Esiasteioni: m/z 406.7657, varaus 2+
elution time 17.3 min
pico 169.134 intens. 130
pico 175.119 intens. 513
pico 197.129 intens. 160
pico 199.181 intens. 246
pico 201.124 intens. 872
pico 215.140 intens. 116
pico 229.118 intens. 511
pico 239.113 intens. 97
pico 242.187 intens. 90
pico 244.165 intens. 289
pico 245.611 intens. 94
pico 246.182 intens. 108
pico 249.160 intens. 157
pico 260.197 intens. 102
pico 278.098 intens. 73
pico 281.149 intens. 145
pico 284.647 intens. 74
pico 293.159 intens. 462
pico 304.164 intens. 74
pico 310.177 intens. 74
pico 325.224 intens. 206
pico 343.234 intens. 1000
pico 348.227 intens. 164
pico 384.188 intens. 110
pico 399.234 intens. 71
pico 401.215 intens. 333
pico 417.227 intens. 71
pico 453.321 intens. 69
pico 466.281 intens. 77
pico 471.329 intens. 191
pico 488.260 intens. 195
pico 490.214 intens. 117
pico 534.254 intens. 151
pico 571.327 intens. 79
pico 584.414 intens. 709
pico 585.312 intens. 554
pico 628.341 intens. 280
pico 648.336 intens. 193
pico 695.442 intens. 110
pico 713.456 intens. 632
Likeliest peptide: VELKPVK
Confidence: 99%
Monoisotopic mass: 811.5167 Da
Intensity explained: 51%
Cleavages seen: 5 of 6
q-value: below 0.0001
Taxon: Aquifex aeolicus
Precursor neutral mass: 811.517 Da
Residues whose order the peaks leave open: V6-K7
Peak labels:
pico 169.134 intens. 130 (internal PV-CO)
pico 175.119 intens. 513 (unknown)
pico 197.129 intens. 160 (internal PV)
pico 199.181 intens. 246 (unknown)
pico 201.124 intens. 872 (a2)
pico 215.140 intens. 116 (unknown)
pico 229.118 intens. 511 (b2)
pico 239.113 intens. 97 (unknown)
pico 242.187 intens. 90 (internal LK)
pico 244.165 intens. 289 (unknown)
pico 245.611 intens. 94 (unknown)
pico 246.182 intens. 108 (y2)
pico 249.160 intens. 157 (unknown)
pico 260.197 intens. 102 (unknown)
pico 278.098 intens. 73 (unknown)
pico 281.149 intens. 145 (unknown)
pico 284.647 intens. 74 (unknown)
pico 293.159 intens. 462 (unknown)
pico 304.164 intens. 74 (unknown)
pico 310.177 intens. 74 (unknown)
pico 325.224 intens. 206 (y3-H2O)
pico 343.234 intens. 1000 (y3)
pico 348.227 intens. 164 (y6-H2O(2+))
pico 384.188 intens. 110 (unknown)
pico 399.234 intens. 71 (unknown)
pico 401.215 intens. 333 (unknown)
pico 417.227 intens. 71 (unknown)
pico 453.321 intens. 69 (y4-H2O)
pico 466.281 intens. 77 (unknown)
pico 471.329 intens. 191 (y4)
pico 488.260 intens. 195 (unknown)
pico 490.214 intens. 117 (unknown)
pico 534.254 intens. 151 (unknown)
pico 571.327 intens. 79 (unknown)
pico 584.414 intens. 709 (y5)
pico 585.312 intens. 554 (unknown)
pico 628.341 intens. 280 (unknown)
pico 648.336 intens. 193 (unknown)
pico 695.442 intens. 110 (y6-H2O)
pico 713.456 intens. 632 (y6)

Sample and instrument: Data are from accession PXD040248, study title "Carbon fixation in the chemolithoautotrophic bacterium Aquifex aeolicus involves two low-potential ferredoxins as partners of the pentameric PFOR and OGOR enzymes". The sample derives from Aquifex aeolicus. Recorded for this sample: strain: VF5; material: cells; medium: SME mineral medium with thiosulfate under H2/CO2; time: late exponential phase; extract: total protein extract (5% SDS), S-Trap digestion. Peptides were produced with trypsin as the protease. Acquisition: HCD on Q Exactive.